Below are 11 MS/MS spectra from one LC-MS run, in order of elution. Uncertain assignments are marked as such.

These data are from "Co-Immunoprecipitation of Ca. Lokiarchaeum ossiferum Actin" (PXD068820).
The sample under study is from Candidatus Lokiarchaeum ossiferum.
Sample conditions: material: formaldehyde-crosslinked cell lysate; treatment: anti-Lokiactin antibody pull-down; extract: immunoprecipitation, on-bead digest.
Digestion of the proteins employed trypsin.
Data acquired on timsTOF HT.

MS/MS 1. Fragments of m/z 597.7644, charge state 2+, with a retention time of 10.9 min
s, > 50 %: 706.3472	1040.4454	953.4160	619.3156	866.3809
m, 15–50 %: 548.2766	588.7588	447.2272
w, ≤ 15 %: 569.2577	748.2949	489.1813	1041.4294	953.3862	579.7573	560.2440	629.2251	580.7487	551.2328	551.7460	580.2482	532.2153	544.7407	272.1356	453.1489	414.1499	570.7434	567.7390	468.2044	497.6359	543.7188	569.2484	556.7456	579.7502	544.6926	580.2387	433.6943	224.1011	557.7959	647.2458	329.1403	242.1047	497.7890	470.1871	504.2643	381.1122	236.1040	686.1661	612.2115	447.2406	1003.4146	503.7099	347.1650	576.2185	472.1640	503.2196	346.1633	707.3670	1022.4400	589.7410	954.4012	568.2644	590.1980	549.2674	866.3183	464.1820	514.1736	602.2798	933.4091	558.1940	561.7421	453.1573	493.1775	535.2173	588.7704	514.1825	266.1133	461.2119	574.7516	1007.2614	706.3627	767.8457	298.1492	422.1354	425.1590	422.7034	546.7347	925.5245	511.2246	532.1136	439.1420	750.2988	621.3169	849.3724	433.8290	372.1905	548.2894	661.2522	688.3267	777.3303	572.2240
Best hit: GPSSC[Carbamidomethyl]SATGTNR
Confidence: 99%
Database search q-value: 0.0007 | From protein: Protease 1 (P15636) | Precursor neutral mass: 1193.514 Da
What each peak is: 706.3472 -> y7+, 1040.4454 -> y10+, 953.4160 -> y9+, 619.3156 -> y6+, 866.3809 -> y8+, 548.2766 -> y5+, 588.7588 -> prec-H2O++, 447.2272 -> y4+, 748.2949 -> b8+, 489.1813 -> b5+, 560.2440 -> y11-H2O++, 629.2251 -> b7-H2O+, 272.1356 -> y2-NH3+, 468.2044 -> y9-H2O++, 569.2484 -> y11++, 433.6943 -> y8++, 224.1011 -> b3-H2O+, 647.2458 -> b7+, 329.1403 -> b4+, 576.2185 -> b6+, 1022.4400 -> y10-H2O+, 602.2798 -> y6-NH3+, 558.1940 -> b6-H2O+, 422.1354 -> int. SSC[Carbamidomethyl]S, 688.3267 -> y7-H2O+

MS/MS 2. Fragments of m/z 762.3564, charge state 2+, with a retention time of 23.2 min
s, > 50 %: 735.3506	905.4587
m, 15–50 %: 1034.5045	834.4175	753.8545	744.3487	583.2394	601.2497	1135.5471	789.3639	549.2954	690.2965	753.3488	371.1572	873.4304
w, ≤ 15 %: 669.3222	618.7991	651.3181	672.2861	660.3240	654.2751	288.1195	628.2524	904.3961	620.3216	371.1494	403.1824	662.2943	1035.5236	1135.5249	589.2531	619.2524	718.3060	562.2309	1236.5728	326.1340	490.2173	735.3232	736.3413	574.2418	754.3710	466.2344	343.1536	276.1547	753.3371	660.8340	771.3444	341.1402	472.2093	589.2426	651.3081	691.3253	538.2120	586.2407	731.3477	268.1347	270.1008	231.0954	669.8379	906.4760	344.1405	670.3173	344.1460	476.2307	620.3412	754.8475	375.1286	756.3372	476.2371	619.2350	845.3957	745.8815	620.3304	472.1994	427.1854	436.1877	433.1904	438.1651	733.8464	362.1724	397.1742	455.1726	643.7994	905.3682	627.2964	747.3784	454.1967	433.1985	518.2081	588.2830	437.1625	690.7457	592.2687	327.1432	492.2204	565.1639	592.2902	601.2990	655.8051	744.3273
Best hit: GETTTEAVDATTAEK
Confidence: 75%
Next best: none of these, probability 25%
Precursor neutral mass: 1522.698 Da
What each peak is: 735.3506 -> y7+, 905.4587 -> y9+, 1034.5045 -> y10+, 834.4175 -> y8+, 753.8545 -> prec-NH3++, 601.2497 -> b6-H2O+, 1135.5471 -> y11+, 789.3639 -> b8+, 549.2954 -> y5+, 690.2965 -> b7+, 753.3488 -> prec-H2O++, 371.1572 -> b4-H2O+, 669.3222 -> y13++, 618.7991 -> y12++, 672.2861 -> b7-H2O+, 660.3240 -> y13-H2O++, 288.1195 -> b3+, 904.3961 -> b9+, 620.3216 -> y6+, 403.1824 -> int. TTEA, 662.2943 -> a7+, 619.2524 -> b6+, 1236.5728 -> y12+, 490.2173 -> b5+, 276.1547 -> y2+, 771.3444 -> b8-H2O+, 231.0954 -> int. ET, 472.1994 -> b5-H2O+, 433.1904 -> int. ETTT, 733.8464 -> y14++

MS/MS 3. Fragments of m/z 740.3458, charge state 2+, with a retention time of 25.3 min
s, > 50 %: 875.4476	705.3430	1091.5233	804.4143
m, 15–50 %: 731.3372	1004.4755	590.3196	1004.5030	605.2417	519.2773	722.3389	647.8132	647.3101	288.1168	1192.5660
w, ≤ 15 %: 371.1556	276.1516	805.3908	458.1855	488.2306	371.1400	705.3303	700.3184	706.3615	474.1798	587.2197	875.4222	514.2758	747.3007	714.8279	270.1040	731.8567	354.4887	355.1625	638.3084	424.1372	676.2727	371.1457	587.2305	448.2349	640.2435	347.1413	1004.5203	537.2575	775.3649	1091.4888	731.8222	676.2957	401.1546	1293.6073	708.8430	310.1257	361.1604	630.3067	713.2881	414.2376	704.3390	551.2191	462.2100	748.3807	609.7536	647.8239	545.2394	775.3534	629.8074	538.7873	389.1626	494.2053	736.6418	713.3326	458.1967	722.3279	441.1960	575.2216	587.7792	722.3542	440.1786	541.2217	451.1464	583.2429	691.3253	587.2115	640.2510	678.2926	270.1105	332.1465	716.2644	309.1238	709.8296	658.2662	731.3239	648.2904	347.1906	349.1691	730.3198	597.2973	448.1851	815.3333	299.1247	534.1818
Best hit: GETTSEAVDAATAEK
Confidence: 75%
Next best: none of these, probability 25%
Precursor neutral mass: 1478.677 Da
What each peak is: 875.4476 -> y9+, 705.3430 -> y7+, 1091.5233 -> y11+, 804.4143 -> y8+, 731.3372 -> prec-H2O++, 590.3196 -> y6+, 1004.5030 -> y10+, 605.2417 -> b6+, 519.2773 -> y5+, 647.8132 -> y13++ isotope, 647.3101 -> y13++, 288.1168 -> b3+, 1192.5660 -> y12+, 371.1556 -> b4-H2O+, 276.1516 -> y2+, 458.1855 -> b5-H2O+, 638.3084 -> y13-H2O++, 676.2727 -> b7+, 587.2305 -> b6-H2O+, 448.2349 -> y4+, 537.2575 -> y11-H2O++, 731.8222 -> prec-NH3++, 1293.6073 -> y13+, 775.3534 -> b8+, 389.1626 -> b4+, 587.7792 -> y12-H2O++, 270.1105 -> b3-H2O+, 332.1465 -> int. ETT, 658.2662 -> b7-H2O+, 347.1906 -> y3+

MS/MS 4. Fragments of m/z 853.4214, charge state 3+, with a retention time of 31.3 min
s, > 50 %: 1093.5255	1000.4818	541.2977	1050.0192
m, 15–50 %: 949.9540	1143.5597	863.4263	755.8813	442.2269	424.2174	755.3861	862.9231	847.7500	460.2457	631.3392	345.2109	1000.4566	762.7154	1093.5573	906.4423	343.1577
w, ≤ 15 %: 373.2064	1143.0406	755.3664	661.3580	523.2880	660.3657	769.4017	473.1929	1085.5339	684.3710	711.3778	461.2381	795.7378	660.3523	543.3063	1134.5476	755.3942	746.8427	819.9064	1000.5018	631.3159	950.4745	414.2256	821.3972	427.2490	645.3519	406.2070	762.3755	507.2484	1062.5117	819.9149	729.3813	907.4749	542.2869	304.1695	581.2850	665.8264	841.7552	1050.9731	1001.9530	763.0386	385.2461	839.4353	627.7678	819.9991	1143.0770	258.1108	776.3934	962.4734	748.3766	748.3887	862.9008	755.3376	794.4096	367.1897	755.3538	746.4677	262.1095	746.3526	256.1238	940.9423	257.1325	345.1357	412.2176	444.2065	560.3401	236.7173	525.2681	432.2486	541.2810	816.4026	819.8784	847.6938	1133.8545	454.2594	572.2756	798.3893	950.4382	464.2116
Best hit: SSVVSVTSSSQPVTC[Carbamidomethyl]NVAHPATNTK
Confidence: 90%
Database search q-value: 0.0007 | Precursor neutral mass: 2557.242 Da
What each peak is: 1093.5255 -> y21++, 1000.4818 -> y19++, 541.2977 -> b6-H2O+, 1050.0192 -> y20++, 949.9540 -> y18++, 863.4263 -> y16++ isotope, 755.8813 -> y14++ isotope, 442.2269 -> b5-H2O+, 755.3861 -> y14++, 862.9231 -> y16++, 847.7500 -> prec-NH3+++, 460.2457 -> b5+, 631.3392 -> y6+, 345.2109 -> a4+, 762.7154 -> y22+++ isotope, 906.4423 -> y17++, 373.2064 -> b4+, 461.2381 -> y9-NH3++, 660.3523 -> b7+, 1134.5476 -> y22-NH3++, 762.3755 -> y22+++, 729.3813 -> b8-H2O+, 385.2461 -> int. VVSV, 839.4353 -> y8+, 1143.0770 -> y22++, 940.9423 -> y18-H2O++, 412.2176 -> int. SQPV, 432.2486 -> a5+, 816.4026 -> b9-H2O+

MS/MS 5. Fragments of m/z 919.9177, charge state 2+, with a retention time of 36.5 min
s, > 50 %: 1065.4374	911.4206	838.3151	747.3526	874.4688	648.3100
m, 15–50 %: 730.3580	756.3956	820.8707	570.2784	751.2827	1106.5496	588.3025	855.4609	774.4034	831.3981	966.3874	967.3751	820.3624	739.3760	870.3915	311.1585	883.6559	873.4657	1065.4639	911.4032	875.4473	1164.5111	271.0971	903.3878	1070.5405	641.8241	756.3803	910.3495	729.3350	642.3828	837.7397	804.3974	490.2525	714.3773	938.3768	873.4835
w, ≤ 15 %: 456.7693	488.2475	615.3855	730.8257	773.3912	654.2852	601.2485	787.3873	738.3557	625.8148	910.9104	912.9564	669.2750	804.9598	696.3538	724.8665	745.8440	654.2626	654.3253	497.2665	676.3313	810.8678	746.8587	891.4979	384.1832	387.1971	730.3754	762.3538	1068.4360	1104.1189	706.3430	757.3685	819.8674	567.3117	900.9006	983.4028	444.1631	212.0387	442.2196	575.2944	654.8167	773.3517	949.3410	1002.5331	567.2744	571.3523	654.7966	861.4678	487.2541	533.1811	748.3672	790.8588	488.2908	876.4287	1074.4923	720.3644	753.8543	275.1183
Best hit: VTQGTTSVVQSFN[Ammonia-loss]RGDC[Carbamidomethyl]
Confidence: 70%
Next best: none of these, probability 30%
Precursor neutral mass: 1837.821 Da
What each peak is: 1065.4374 -> y9+, 838.3151 -> y7+, 756.3956 -> b8-H2O+, 820.8707 -> y15++ 2nd isotope, 751.2827 -> y6+, 588.3025 -> b6+, 855.4609 -> b9-H2O+, 774.4034 -> b8+, 966.3874 -> y8+, 820.3624 -> y15++ isotope, 870.3915 -> y16++, 873.4657 -> b9+, 911.4032 -> prec-NH3++, 1164.5111 -> y10+, 1070.5405 -> b11-H2O+, 773.3912 -> b15++, 910.9104 -> prec-H2O++, 810.8678 -> y15-H2O++, 757.3685 -> b8-NH3+, 819.8674 -> y15++, 949.3410 -> y8-NH3+, 487.2541 -> b5+

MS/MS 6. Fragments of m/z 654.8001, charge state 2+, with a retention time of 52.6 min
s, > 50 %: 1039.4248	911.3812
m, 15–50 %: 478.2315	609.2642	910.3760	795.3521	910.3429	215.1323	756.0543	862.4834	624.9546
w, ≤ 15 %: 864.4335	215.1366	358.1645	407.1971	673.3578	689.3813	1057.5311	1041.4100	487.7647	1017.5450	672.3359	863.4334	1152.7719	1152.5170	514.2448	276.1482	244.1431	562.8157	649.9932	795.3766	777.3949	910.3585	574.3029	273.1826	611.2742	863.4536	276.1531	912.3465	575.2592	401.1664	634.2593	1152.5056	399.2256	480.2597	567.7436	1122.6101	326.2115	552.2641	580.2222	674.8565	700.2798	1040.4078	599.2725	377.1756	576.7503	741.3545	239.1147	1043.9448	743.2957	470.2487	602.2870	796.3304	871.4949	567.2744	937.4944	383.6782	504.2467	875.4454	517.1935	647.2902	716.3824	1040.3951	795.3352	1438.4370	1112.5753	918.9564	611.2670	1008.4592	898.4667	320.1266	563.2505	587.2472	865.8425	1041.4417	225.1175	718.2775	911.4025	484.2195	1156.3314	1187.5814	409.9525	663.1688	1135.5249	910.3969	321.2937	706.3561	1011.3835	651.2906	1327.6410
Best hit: GVIEDWMAMEK
Confidence: 99%
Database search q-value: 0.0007 | From protein: Actin, cytoplasmic 2 (NEF87_003313, A0ABY6HUK8) | Precursor neutral mass: 1307.586 Da
What each peak is: 1039.4248 -> y8+, 478.2315 -> y4+, 609.2642 -> y5+, 910.3760 -> y7+, 795.3521 -> y6+, 407.1971 -> y3+, 514.2448 -> b5+, 276.1531 -> y2+, 1152.5056 -> y9+, 399.2256 -> b4+, 567.7436 -> y9-H2O++, 576.7503 -> y9++

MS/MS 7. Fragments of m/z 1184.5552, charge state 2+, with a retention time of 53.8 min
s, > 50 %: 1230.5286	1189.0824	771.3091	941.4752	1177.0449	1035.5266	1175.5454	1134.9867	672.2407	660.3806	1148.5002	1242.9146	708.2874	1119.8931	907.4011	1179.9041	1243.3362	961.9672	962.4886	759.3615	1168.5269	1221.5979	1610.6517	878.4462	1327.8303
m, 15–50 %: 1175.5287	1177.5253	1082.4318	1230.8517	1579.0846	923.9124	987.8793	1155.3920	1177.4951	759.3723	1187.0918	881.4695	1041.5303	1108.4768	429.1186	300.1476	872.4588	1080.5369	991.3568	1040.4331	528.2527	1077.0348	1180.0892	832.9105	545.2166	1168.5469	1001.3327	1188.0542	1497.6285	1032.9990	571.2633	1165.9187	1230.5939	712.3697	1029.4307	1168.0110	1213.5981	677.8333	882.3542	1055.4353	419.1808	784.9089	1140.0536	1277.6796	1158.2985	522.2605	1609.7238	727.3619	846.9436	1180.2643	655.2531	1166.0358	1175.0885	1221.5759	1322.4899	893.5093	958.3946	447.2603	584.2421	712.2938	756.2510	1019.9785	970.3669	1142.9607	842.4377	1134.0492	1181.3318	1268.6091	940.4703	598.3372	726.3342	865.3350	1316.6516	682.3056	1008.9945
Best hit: SQDDPEVQFTWYINNEQVR
Confidence: 55%
Next best: none of these, probability 45%
Precursor neutral mass: 2367.096 Da
What each peak is: 771.3091 -> b7+, 1035.5266 -> y8+, 1175.5454 -> prec-H2O++, 672.2407 -> b6+, 961.9672 -> y15++, 1221.5979 -> y9+, 759.3723 -> y6+, 429.1186 -> b4-NH3+, 872.4588 -> y7+, 1029.4307 -> b9-NH3+, 882.3542 -> b8-NH3+, 1609.7238 -> b13+

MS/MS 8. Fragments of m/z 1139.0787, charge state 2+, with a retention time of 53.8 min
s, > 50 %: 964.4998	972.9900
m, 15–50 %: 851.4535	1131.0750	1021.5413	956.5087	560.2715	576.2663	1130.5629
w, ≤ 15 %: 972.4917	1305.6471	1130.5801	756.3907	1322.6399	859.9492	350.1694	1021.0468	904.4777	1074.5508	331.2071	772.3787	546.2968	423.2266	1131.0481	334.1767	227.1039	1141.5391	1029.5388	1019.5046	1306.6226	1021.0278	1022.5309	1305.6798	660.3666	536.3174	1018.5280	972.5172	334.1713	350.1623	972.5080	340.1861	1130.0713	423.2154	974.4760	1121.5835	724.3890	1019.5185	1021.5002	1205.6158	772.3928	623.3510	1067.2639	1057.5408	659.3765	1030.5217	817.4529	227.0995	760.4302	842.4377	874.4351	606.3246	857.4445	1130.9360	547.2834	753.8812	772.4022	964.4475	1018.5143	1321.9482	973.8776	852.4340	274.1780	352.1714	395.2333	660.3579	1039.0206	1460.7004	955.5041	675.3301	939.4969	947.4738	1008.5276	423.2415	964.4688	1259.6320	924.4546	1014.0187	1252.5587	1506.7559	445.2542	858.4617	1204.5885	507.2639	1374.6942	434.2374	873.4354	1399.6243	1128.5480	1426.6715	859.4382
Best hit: GYLP[Oxidation]EPVTVTWNSGTLTNGVR
Confidence: 45%
Next best: GYLPEP[Oxidation]VTVTWNSGTLTNGVR, probability 15%; none of these, probability 40%
These differ only in where the modification sits.
Precursor neutral mass: 2276.143 Da
What each peak is for the first candidate: 851.4535 -> y16++, 576.2663 -> b5+, 1130.5629 -> prec-NH3++, 972.4917 -> y18++, 1305.6471 -> y12+, 904.4777 -> y9+, 331.2071 -> y3+, 546.2968 -> y5+, 334.1767 -> b3+, 1018.5280 -> y10+, 972.5080 -> b9+, 1130.0713 -> prec-H2O++, 772.3928 -> b7+, 659.3765 -> y6+, 817.4529 -> y8+, 760.4302 -> y7+, 842.4377 -> y16-H2O++, 1460.7004 -> b13+, 1259.6320 -> b11+, 445.2542 -> y4+, 1204.5885 -> y11+, 873.4354 -> b8+

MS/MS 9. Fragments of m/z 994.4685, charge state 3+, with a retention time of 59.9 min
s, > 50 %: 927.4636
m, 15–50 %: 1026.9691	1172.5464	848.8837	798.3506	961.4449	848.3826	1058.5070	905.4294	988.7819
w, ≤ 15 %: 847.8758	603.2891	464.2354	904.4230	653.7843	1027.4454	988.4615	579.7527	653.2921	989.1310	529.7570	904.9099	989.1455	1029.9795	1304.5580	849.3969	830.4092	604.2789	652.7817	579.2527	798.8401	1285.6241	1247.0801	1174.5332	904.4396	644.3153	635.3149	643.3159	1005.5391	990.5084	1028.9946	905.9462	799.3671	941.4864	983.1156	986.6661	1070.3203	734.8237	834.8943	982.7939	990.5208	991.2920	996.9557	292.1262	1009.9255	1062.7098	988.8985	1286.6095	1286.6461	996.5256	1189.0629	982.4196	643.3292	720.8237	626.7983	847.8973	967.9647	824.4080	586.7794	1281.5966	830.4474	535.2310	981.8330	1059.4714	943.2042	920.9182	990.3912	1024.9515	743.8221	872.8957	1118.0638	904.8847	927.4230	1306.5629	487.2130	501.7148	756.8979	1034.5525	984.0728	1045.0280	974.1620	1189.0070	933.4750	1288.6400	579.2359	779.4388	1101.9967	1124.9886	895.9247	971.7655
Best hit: no reliable match
Precursor neutral mass: 2980.384 Da

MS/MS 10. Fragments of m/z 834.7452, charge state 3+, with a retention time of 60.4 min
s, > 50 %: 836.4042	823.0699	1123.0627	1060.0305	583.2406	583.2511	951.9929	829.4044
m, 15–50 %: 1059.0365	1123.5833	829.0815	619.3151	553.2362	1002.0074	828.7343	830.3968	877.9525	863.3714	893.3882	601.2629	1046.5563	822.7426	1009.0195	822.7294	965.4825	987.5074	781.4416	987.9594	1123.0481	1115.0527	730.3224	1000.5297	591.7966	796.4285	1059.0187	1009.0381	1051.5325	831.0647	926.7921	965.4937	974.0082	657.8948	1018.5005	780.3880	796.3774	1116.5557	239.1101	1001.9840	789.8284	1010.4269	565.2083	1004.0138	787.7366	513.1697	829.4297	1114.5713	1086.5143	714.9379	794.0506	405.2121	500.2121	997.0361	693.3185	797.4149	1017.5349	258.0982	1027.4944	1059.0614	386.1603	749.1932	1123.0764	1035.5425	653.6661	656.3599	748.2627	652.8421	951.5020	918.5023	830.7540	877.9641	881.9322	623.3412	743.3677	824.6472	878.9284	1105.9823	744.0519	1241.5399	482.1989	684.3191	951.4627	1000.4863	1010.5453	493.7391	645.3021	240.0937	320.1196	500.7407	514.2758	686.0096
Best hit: EQQNTFYEILHLPNLTEEQR
Confidence: 40%
Next best: none of these, probability 60%
Precursor neutral mass: 2501.214 Da
What each peak is: 1123.0627 -> y18++, 583.2511 -> b5-H2O+, 1059.0365 -> y17++, 829.0815 -> prec-NH3+++, 1002.0074 -> y16++, 828.7343 -> prec-H2O+++, 877.9525 -> y14++, 893.3882 -> b7-H2O+, 601.2629 -> b5+, 730.3224 -> b6-H2O+, 796.4285 -> y13++, 1114.5713 -> y18-NH3++, 500.2121 -> b4+, 693.3185 -> b11-H2O++, 1027.4944 -> b17-NH3++, 386.1603 -> b3+, 951.5020 -> y15++, 482.1989 -> b4-H2O+, 684.3191 -> int. PNLTEE, 493.7391 -> y8++, 240.0937 -> b2-H2O+

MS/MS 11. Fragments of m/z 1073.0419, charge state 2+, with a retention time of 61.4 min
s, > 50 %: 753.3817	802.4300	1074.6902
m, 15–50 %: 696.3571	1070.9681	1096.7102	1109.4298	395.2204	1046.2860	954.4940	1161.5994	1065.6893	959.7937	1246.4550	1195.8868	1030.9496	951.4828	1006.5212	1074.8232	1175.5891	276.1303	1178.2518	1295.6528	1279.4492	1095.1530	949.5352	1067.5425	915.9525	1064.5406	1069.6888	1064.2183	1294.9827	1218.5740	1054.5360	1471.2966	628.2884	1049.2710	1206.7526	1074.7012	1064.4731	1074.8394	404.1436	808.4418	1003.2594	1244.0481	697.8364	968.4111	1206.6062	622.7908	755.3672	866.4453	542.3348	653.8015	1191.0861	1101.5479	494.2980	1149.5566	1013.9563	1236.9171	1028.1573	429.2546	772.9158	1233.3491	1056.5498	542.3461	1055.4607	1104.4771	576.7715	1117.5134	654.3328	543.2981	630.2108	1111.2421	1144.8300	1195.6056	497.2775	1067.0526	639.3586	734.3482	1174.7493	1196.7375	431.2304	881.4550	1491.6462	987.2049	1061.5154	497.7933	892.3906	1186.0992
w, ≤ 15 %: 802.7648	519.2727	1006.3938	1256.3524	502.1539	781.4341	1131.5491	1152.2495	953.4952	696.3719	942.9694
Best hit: LMALLNC[Carbamidomethyl]QFTSIGN[Deamidated]SVFTK
Confidence: 25%
Next best: none of these, probability 75%
Precursor neutral mass: 2144.069 Da
What each peak is: 753.3817 -> y7+, 696.3571 -> y6+, 1064.5406 -> prec-NH3++, 1054.5360 -> y10+, 866.4453 -> y8+, 542.3348 -> b5+, 494.2980 -> y4+, 429.2546 -> b4+, 639.3586 -> b6-NH3+, 953.4952 -> y9+